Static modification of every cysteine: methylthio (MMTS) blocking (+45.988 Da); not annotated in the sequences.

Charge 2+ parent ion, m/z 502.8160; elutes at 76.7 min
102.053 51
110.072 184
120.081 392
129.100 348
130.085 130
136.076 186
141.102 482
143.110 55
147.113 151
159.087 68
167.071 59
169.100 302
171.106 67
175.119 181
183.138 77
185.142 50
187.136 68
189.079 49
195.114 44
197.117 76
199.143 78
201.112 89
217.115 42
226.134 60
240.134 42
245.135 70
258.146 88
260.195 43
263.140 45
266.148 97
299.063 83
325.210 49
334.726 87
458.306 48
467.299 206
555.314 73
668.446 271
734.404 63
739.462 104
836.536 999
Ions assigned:
175.119,y1 +R
458.306,y4 +LAV
668.446,y6 +PL
334.726,y6++
836.536,y8 +PA
467.299,y9++ +P
266.148,b3 +APP
141.102,a2
195.114,PP internal
Rank 1: APPAPLLAVR
Probability correct: 0.99
Mods: none
Chemical formula: C47H81N13O11
Calculated mass: 1003.6179 Da
Explained intensity: 43%
Cleavages seen: 6 of 9
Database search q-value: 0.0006
Protein: Eukaryotic translation initiation factor 2A (EIF2A, Q5ZKC1)
Protein's organism: Gallus gallus
Precursor neutral mass: 1003.617 Da
Order not fixed by the main ion series: P5-L6, L7-V9

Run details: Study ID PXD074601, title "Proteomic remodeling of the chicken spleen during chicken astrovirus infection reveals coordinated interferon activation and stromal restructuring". Organism(s): Gallus gallus. Enzyme: trypsin. Acquired on Q Exactive.